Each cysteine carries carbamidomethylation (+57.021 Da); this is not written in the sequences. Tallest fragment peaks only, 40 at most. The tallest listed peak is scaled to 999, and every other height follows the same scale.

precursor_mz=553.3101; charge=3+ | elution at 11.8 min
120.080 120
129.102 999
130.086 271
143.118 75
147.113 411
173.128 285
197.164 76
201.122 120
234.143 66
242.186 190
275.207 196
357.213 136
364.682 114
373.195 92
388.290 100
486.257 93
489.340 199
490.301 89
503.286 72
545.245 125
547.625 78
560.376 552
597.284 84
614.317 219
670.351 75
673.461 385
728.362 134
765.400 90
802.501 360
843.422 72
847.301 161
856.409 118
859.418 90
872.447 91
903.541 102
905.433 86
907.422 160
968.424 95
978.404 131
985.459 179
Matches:
#1 KIDEQNQEIATLKK | 0.99
Molecular formula: C71H124N20O25 | Monoisotopic mass: 1656.9046 Da | Intensity explained: 68% | Backbone bonds with an ion: 12 of 13 | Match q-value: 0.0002
Annotated peaks: 147.113 [y1]; 275.207 [y2]; 388.290 [y3]; 489.340 [y4]; 560.376 [y5]; 673.461 [y6]; 802.501 [y7]; 242.186 [b2]; 357.213 [b3]; 486.257 [b4]; 614.317 [b5]; 728.362 [b6]; 364.682 [b6++]; 856.409 [b7]; 985.459 [b8]; 129.102 [y1-H2O]; 130.086 [y1-NH3]; 597.284 [b5-NH3]; 968.424 [b8-NH3]

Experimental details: The digest was prepared with trypsin. The peptide ions were fragmented by HCD.